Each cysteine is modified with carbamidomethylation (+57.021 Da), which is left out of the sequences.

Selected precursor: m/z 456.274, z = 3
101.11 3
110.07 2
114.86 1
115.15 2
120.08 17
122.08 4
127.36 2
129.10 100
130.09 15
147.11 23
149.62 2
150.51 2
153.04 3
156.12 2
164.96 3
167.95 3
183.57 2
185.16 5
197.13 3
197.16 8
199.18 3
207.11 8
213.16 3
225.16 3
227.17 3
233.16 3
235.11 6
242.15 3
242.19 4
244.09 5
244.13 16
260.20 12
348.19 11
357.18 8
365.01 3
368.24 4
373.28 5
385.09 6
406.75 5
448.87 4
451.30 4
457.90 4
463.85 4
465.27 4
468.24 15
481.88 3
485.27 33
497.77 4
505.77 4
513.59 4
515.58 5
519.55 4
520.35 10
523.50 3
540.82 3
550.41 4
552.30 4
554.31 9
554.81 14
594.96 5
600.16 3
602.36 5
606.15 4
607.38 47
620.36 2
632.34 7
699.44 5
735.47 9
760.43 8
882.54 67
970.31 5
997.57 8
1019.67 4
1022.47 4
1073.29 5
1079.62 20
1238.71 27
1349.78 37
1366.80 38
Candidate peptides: {"KLQDFKSFLLK": 0.99}
Elemental formula: C66H107N15O16; Source protein: Serine hydroxymethyltransferase, mitochondrial (SHMT2, P34897); Position in protein: 464-474; Organism: Homo sapiens; Observed mass: 1365.800 Da; Residues whose order the peaks leave open: none
Assigned peaks: 147.11 y1, 260.20 y2, 373.28 y3, 520.35 y4, 607.38 y5, 735.47 y6, 368.24 y6²⁺, 882.54 y7, 997.57 y8, 1238.71 y10, 242.19 b2, 485.27 b4, 632.34 b5, 760.43 b6, 497.77 b8²⁺, 554.31 b9²⁺, 129.10 y1-H2O, 130.09 y1-NH3, 554.81 y9-NH3²⁺, 225.16 b2-NH3, 468.24 b4-NH3, 101.11 a1, 1366.80 precursor, 199.18 int. LL-CO, 207.11 int. SF-CO, 227.17 int. LL, 235.11 int. SF, 242.15 int. LQ, 244.09 int. QD, 348.19 int. SFL, 357.18 int. LQD, 120.08 immonium F

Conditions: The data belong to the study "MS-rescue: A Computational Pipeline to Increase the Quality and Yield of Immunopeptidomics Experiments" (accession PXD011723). Source species: Homo sapiens. No digest: the peptides were measured without adding a protease. Spectra were acquired on Orbitrap Fusion Lumos.